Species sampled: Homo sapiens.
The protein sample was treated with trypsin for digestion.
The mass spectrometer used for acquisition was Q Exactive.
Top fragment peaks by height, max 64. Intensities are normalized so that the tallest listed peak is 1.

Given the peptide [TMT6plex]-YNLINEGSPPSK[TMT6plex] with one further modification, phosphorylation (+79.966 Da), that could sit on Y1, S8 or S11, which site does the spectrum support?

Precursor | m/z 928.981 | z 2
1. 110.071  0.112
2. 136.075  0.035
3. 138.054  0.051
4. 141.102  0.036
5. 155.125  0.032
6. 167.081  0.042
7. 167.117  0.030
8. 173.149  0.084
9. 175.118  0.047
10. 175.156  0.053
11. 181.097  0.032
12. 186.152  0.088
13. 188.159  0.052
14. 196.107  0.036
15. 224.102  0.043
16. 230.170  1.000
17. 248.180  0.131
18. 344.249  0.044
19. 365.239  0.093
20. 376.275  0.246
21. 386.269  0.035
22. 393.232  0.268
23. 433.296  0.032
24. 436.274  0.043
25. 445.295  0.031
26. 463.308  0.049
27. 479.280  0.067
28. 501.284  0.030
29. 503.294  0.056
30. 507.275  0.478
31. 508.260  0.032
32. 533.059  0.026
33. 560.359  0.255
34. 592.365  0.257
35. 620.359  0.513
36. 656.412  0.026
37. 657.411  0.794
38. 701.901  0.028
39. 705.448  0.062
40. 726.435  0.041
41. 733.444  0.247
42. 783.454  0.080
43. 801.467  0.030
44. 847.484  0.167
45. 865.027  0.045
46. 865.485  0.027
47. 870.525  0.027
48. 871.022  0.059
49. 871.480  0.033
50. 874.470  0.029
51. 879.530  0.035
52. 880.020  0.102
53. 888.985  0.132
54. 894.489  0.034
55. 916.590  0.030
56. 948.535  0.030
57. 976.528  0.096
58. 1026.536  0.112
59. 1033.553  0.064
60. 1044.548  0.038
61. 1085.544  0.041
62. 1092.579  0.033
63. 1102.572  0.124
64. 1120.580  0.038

y2 at 463.308, y3 at 560.359 and y4 at 657.411 can be matched with the modification on S8, but not with it on S11. b1 at 393.232, b2 at 507.275 and b3 at 620.359 can be explained by S8 but not by Y1. S8 carries the modification: [TMT6plex]-YNLINEGS[Phospho]PPSK[TMT6plex].

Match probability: 99%
Peak assignments: 230.170 (intact tag), 657.411 (y4), 620.359 (b3), 507.275 (b2), 393.232 (b1), 592.365 (a3), 560.359 (y3), 733.444 (b4), 376.275 (y1), 847.484 (b5), 1102.572 (b8-H3PO4), 1026.536 (y8-H3PO4), 976.528 (b6), 365.239 (a1), 783.454 (y6-H3PO4), 479.280 (a2), 1033.553 (b7), 705.448 (a4), 463.308 (y2), 726.435 (y5-H3PO4), 136.075 (immonium Y), 445.295 (y2-H2O), 948.535 (a6)